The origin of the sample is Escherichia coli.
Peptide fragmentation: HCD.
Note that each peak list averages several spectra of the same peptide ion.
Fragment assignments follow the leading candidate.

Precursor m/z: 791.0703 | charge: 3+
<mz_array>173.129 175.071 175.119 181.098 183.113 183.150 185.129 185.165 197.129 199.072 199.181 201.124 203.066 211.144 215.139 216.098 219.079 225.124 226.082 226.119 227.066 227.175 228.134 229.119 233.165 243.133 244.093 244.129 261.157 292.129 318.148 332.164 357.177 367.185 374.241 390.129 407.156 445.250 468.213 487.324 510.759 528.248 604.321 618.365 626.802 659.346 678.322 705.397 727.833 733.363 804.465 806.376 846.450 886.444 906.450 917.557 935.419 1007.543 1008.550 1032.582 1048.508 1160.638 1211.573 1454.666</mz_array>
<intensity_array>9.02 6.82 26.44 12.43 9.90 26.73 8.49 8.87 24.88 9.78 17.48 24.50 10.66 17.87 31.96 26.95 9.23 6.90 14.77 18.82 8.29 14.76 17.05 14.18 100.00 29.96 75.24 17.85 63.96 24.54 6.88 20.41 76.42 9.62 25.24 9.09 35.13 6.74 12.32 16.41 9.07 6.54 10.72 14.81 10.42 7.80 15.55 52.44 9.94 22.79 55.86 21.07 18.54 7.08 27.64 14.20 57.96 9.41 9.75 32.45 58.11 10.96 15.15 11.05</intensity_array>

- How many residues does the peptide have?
  Peptide length = 20 residues.

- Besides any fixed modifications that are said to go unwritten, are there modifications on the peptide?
  The answer is no.

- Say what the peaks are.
  175.071 a2
203.066 b2
244.129 y2-NH3
261.157 y2
318.148 int. VSM
332.164 int. SML
357.177 int. QDI
374.241 y3
407.156 int. YQD
445.250 int. SMLI
468.213 b8^2+
487.324 y4
604.321 int. PQHLQ
618.365 y5
678.322 b6
705.397 y6
727.833 b12^2+
733.363 int. PQHLQE
804.465 y7
806.376 b7
917.557 y8
935.419 b8
1032.582 y9
1048.508 b9
1160.638 y10
1211.573 b10
1454.666 b12

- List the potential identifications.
  SDPQHLQEIYQDIVSMLINK
Confidence in the match: 99%

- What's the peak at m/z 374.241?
  Assignment for m/z 374.241: y3, i.e. the last 3 residues (INK), charge 1+.